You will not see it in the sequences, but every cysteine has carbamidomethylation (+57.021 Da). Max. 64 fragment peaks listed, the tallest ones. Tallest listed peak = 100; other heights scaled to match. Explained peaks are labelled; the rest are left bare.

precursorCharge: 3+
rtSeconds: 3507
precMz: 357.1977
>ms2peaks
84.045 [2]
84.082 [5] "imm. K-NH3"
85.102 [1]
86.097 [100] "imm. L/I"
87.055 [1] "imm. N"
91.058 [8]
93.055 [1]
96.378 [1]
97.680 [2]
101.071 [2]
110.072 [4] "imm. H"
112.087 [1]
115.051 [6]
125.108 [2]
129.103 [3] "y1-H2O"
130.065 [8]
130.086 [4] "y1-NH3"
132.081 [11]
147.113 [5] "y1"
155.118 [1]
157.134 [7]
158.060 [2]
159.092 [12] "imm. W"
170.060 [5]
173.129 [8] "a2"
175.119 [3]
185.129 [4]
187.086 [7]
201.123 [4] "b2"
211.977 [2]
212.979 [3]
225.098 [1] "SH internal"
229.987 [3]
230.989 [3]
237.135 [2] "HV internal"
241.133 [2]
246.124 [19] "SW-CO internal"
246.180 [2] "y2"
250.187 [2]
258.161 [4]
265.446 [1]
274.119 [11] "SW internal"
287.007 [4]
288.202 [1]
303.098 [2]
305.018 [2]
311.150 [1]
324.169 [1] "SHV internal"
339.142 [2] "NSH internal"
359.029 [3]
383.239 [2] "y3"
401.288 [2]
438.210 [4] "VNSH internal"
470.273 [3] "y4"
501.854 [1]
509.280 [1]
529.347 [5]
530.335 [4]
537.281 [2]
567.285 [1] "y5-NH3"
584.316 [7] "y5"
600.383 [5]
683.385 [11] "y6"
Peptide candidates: {"LSWVNSHVK": "near certain, 99%"}
Chemical formula: C49H76N14O13
Calculated mass: 1068.5716 Da
Precursor error: -0.3 ppm
Matched intensity: 63%
Bond coverage: 7 of 8

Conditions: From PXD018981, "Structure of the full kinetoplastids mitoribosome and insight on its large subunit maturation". Species in the dataset: Leishmania tarentolae and Trypanosoma cruzi cruzi. enzyme=trypsin. The peptides were measured on Q Exactive.